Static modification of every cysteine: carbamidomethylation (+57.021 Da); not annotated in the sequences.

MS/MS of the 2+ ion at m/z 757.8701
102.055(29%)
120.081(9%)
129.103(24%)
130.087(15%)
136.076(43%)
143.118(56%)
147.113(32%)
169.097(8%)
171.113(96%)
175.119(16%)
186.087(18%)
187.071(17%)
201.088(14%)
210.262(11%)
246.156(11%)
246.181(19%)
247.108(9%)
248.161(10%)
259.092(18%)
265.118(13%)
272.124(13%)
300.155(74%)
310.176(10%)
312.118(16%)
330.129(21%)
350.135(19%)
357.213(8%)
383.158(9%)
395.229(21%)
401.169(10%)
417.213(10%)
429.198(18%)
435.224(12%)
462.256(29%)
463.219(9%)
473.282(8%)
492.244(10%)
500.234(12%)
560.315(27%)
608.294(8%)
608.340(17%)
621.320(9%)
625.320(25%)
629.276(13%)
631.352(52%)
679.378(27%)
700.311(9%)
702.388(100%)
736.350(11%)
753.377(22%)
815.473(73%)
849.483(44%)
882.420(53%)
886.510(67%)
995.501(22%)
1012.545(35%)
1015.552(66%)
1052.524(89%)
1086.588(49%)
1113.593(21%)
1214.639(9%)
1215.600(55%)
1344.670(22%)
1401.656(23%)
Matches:
1. LGEYGLEQYSEVK [near certain, 99%]
Formula: C68H103N15O24; Precursor error: -2.9 ppm; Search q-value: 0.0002; Observed mass: 1513.726 Da; Order taken from the database: S10-E11
Peaks accounted for: y1+ at 147.11; y2+ at 246.18; y4+ at 462.26; y5+ at 625.32; y6+ at 753.38; y7+ at 882.42; y8+ at 995.50; y9+ at 1052.52; y10+ at 1215.60; y10++ at 608.29; y12+ at 1401.66; b2+ at 171.11; b3+ at 300.16; b4+ at 463.22; y1-H2O+ at 129.10; y1-NH3+ at 130.09; y3-H2O+ at 357.21; y6-NH3+ at 736.35; a2+ at 143.12; a4+ at 435.22; internal GE at 187.07; internal GEY at 350.14; Imm-E at 102.06; Imm-Y at 136.08

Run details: The sample is from Actinia fragacea. Conditions of this sample: extract: SDT buffer protein extract, trypsin digest. For digestion, trypsin was used. Fragmentation by HCD; spectra measured on Q Exactive HF.